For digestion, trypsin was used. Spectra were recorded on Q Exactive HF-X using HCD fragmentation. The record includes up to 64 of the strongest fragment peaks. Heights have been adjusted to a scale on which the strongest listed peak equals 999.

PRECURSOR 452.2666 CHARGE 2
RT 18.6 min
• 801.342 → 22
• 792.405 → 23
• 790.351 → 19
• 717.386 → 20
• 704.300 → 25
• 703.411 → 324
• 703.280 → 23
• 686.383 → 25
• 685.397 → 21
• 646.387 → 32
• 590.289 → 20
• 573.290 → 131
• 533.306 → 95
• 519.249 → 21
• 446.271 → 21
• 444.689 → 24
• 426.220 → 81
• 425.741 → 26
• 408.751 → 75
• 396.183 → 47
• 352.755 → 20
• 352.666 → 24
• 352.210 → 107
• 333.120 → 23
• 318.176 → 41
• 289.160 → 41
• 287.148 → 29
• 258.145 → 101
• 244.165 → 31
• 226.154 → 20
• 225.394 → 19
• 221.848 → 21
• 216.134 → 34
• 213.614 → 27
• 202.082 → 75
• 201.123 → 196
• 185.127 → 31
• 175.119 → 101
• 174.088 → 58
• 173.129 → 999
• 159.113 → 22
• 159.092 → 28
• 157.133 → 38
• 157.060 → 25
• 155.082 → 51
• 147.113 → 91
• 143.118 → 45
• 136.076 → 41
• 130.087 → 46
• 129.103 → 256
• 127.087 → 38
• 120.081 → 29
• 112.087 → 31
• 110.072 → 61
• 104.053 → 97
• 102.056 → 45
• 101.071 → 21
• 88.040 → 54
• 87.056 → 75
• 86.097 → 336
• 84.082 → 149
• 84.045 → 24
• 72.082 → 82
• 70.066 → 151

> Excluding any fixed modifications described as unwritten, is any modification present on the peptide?
No.

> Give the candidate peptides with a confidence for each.
SLGLSKGNK (confident, 99%)

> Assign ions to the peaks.
- 173.129: a2+
- 86.097: imm(L/I)
- 703.411: y7+
- 129.103: y1-H2O+
- 201.123: b2+
- 84.082: imm(K-NH3)
- 352.210: y7++
- 258.145: b3+
- 533.306: y5+
- 147.113: y1+
- 408.751: y8++
- 87.056: imm(N)
- 130.087: y1-NH3+
- 318.176: y3+
- 216.134: int(SK)
- 646.387: y6+
- 686.383: y7-NH3+
- 446.271: y4+
- 685.397: y7-H2O+